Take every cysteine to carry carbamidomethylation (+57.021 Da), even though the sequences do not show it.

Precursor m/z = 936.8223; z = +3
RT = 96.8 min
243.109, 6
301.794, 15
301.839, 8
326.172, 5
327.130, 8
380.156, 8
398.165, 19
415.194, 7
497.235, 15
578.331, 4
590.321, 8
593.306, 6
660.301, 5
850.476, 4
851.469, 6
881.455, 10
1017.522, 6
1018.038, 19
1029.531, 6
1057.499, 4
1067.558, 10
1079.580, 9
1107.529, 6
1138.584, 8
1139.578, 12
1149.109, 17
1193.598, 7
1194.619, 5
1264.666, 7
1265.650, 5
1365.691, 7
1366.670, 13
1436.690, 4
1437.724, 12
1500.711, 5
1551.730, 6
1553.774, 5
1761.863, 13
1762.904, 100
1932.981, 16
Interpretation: QNTAVYVTGLPLDATADEVAELFSRK
Certainty: 90%
Elemental formula: C124H198N32O42
Calculated mass: 2807.4341 Da
Mass error: +3.9 ppm
Explained intensity: 27%
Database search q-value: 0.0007
Source protein: RRM domain-containing protein (SMACR_05729, A0A8S8ZG48)
Precursor neutral mass: 2807.445 Da
Residues whose order the peaks leave open: Q1-N2, T3-A4, V5-L10, P11-A14, D17-V19, A20-K26
Peak labels:
- b2, 243.109
- internal PLD, 326.172
- b3-NH3, 327.130
- b4-NH3, 398.165
- b4, 415.194
- b5-NH3, 497.235
- b6-NH3, 660.301
- y7, 850.476
- y16++, 881.455
- b10-H2O, 1029.531
- y21-NH3++, 1139.578
- y10, 1193.598
- y11, 1264.666
- y12, 1365.691

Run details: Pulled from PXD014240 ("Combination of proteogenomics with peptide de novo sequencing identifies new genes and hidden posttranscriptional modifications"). The sample analysed here came from Sordaria macrospora. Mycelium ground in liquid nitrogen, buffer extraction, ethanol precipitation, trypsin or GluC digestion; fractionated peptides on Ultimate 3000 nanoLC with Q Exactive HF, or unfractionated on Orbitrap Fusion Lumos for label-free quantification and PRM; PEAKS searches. Sample details: strain: R19027 (wild type); genotype: wild type; genome: PRJNA391581; material: mycelium; time: 7 days; medium: BMM liquid medium; method: trypsin digestion, pH 8. Enzyme: trypsin.